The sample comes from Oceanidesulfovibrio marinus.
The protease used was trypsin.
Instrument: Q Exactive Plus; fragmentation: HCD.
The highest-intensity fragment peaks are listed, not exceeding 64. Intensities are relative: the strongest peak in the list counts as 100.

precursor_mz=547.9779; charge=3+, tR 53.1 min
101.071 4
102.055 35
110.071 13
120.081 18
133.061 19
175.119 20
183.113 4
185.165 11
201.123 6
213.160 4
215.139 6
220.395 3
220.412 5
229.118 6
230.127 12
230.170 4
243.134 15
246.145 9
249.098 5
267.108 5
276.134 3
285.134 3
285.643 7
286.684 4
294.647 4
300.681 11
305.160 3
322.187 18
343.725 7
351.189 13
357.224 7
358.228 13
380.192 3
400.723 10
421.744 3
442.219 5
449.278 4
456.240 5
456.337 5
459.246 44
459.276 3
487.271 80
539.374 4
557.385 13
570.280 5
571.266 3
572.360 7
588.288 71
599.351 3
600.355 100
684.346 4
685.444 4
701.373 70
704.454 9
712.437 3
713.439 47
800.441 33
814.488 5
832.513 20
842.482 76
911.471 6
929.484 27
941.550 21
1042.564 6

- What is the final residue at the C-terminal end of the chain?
  Arginine, i.e. R.

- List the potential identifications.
    [TMT6plex]-QELLEVIEHFR (confident, 99%)

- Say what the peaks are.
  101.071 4 immonium Q
102.055 35 immonium E
110.071 13 immonium H
120.081 18 immonium F
133.061 19 unknown
175.119 20 y1+
183.113 4 unknown
185.165 11 int(VI-CO)
201.123 6 int(EV-CO)
213.160 4 int(VI)
215.139 6 int(EL-CO)
220.395 3 unknown
220.412 5 unknown
229.118 6 int(EV)
230.127 12 y3++
230.170 4 intact tag
243.134 15 int(EL)
246.145 9 unknown
249.098 5 int(EH-H2O)
267.108 5 int(EH)
276.134 3 unknown
285.134 3 int(HF)
285.643 7 y4-H2O++
286.684 4 unknown
294.647 4 y4++
300.681 11 unknown
305.160 3 y2-NH3+
322.187 18 y2+
343.725 7 unknown
351.189 13 y5++
357.224 7 unknown
358.228 13 b1+
380.192 3 int(IEH)
400.723 10 y6++
421.744 3 unknown
442.219 5 y3-NH3+
449.278 4 unknown
456.240 5 y7-H2O++
456.337 5 unknown
459.246 44 y3+
459.276 3 a2+
487.271 80 b2+
539.374 4 unknown
557.385 13 unknown
570.280 5 y4-H2O+
571.266 3 y4-NH3+
572.360 7 a3+
588.288 71 y4+
599.351 3 unknown
600.355 100 b3+
684.346 4 y5-NH3+
685.444 4 a4+
701.373 70 y5+
704.454 9 unknown
712.437 3 unknown
713.439 47 b4+
800.441 33 y6+
814.488 5 a5+
832.513 20 unknown
842.482 76 b5+
911.471 6 y7-H2O+
929.484 27 y7+
941.550 21 b6+
1042.564 6 y8+

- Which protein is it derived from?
  DUF1722 domain-containing protein (DQK91_11510, A0A6P1ZGQ4), residues 273 to 283.